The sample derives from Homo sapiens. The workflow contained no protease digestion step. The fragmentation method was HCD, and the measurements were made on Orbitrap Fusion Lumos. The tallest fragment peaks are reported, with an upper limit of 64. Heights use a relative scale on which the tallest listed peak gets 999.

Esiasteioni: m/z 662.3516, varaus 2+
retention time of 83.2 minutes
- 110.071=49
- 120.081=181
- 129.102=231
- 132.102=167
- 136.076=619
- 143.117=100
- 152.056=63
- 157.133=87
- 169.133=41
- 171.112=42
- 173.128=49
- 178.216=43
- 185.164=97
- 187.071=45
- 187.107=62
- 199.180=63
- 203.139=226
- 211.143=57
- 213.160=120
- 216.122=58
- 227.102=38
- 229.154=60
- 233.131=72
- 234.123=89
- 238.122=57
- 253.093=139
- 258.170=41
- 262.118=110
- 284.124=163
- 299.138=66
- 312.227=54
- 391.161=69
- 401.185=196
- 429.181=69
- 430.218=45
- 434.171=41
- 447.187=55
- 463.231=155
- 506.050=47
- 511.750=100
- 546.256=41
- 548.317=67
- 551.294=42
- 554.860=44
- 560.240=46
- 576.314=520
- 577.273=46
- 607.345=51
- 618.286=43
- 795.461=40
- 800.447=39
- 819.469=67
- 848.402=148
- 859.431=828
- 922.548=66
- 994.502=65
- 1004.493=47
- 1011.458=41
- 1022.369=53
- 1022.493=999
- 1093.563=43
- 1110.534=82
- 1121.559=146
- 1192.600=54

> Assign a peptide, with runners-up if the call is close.
DHPIIPADYVAI
Conf.: 99%
Alternative assignments: none

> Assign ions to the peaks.
132.102 y1, 203.139 y2, 253.093 b2, 463.231 b4, 576.314 b5, 859.431 b8, 430.218 b8^2, 1022.493 b9, 511.750 b9^2, 1121.559 b10, 1192.600 b11, 548.317 a5, 994.502 a9, 1093.563 a10, 143.117 int(VA-CO), 171.112 int(VA), 187.071 int(AD), 211.143 int(PI), 284.124 int(PAD), 447.187 int(PADY), 546.256 int(PADYV), 607.345 int(PIIPAD), 110.071 Imm-H, 136.076 Imm-Y

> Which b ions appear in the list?
b2, b4, b5, b8, b9, b10 and b11.

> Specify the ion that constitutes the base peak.
The identity of the m/z 1022.493 peak is b9: the first 9 residues (DHPIIPADY), charge 1+.

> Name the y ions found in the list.
y1 and y2.